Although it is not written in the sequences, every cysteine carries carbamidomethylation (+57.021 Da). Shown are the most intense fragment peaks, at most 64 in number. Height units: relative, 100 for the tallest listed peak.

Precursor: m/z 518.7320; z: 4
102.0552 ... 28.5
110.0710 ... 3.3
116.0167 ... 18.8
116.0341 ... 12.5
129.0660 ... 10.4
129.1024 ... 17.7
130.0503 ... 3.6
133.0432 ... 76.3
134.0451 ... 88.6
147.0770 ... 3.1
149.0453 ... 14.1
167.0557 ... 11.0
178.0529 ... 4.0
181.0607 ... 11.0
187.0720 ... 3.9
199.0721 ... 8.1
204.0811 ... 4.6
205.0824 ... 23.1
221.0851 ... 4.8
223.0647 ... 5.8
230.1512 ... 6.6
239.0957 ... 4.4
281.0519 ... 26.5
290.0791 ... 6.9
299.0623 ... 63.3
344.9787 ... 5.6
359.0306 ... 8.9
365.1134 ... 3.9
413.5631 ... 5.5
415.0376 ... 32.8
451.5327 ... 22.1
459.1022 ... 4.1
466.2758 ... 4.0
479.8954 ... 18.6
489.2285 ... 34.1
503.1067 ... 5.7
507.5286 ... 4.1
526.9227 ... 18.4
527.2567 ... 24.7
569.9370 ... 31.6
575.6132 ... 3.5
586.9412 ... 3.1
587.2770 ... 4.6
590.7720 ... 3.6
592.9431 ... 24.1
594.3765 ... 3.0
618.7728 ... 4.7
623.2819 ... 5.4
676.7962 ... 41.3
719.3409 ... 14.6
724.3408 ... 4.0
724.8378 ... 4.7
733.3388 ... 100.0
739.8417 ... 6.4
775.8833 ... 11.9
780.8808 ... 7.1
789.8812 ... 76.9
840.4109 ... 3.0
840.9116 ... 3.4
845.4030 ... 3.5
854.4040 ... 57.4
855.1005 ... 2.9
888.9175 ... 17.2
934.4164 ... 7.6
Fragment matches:
ion	m/z
y1	134.05
y2	205.08
y3	365.11
b2	230.15
b4	466.28
b5	594.38
b9²⁺	590.77
b11²⁺	676.80
b11³⁺	451.53
b12²⁺	733.34
b12³⁺	489.23
b13²⁺	789.88
b13³⁺	526.92
b14²⁺	854.40
b14³⁺	569.94
b15²⁺	934.42
b15³⁺	623.28
y1-H2O	116.03
y2-H2O	187.07
b12-H2O²⁺	724.34
b13-H2O²⁺	780.88
b14-H2O²⁺	845.40
int EC	290.08
imm E	102.06
imm H	110.07
imm C(cam)	133.04
b13³⁺ isotope	527.26
b12-H2O²⁺ isotope	724.84
Peptide candidates: {"TKVHKECCHGDLLECAD": "very strong, 99%"}
Calculated mass: 2070.8921 Da
Matched intensity: 64%
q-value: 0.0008
From protein: Albumin (ALB, P02769)
Organism: Bos taurus

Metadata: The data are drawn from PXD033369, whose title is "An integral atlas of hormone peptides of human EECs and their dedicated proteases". Derived from Homo sapiens. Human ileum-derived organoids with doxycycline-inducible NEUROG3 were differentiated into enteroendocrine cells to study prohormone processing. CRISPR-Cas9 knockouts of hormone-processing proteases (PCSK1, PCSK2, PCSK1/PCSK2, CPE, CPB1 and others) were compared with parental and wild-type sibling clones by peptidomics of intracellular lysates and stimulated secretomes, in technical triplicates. Conditions of this sample: genotype: wild type. A protease was not used on the sample before the peptides were measured. Recorded on Orbitrap Exploris 480.